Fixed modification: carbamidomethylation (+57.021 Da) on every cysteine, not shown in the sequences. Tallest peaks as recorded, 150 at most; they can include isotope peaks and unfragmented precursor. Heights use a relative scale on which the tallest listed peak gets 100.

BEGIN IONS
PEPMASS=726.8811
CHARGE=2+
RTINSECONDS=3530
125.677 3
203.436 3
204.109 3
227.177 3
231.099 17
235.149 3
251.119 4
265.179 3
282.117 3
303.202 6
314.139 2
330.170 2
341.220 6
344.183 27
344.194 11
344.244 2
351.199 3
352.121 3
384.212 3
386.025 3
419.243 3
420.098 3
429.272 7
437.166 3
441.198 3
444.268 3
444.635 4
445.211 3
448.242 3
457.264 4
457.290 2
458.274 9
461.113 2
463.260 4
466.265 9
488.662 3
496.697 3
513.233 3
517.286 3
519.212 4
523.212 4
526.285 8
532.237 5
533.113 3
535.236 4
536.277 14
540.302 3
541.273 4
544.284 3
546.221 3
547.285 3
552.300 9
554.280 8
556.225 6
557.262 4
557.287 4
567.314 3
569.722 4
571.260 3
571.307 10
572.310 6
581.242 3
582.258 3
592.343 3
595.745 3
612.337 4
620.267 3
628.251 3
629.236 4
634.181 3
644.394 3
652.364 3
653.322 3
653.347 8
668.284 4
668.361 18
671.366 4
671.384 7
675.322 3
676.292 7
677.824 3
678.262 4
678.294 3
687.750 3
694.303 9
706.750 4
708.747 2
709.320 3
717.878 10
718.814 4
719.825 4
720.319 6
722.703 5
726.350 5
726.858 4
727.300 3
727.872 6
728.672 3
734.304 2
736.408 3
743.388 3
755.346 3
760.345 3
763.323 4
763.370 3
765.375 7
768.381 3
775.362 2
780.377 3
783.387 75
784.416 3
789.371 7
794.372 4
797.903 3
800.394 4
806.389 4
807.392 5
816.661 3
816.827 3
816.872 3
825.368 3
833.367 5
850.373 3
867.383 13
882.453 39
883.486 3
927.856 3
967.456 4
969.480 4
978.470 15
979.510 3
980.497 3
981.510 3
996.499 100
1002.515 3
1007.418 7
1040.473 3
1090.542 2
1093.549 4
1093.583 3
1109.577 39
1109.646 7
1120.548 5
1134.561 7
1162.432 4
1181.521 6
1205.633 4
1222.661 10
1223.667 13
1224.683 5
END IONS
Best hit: TELLNVDTTYVGK
Match probability: 99%
Modifications: none | Molecular formula: C64H105N15O23 | Calculated monoisotopic mass: 1451.7508 Da | Measured neutral mass: 1451.748 Da
Peak assignments: 996.499 = y9+ | 783.387 = y7+ | 1109.577 = y10+ | 882.453 = y8+ | 344.183 = b3+ | 668.361 = y6+ | 231.099 = b2+ | 1223.667 = y11+ M+1 | 1222.661 = y11+ | 571.307 = b5+ | 717.878 = precursor-H2O++ | 466.265 = y4+ | 554.280 = b5-NH3+ | 653.347 = b6-NH3+ | 429.272 = a4+ | 765.375 = y7-H2O+ | 341.220 = int(LLN) | 572.310 = b5+ M+1 | 303.202 = y3+ | 969.480 = b9-H2O+ | 457.264 = b4+ | 1205.633 = y11-NH3+ | 652.364 = b6-H2O+ | 227.177 = int(LL) | 768.381 = b7-NH3+ | 567.314 = y5+

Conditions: The digestion used trypsin. Spectra from timsTOF Pro.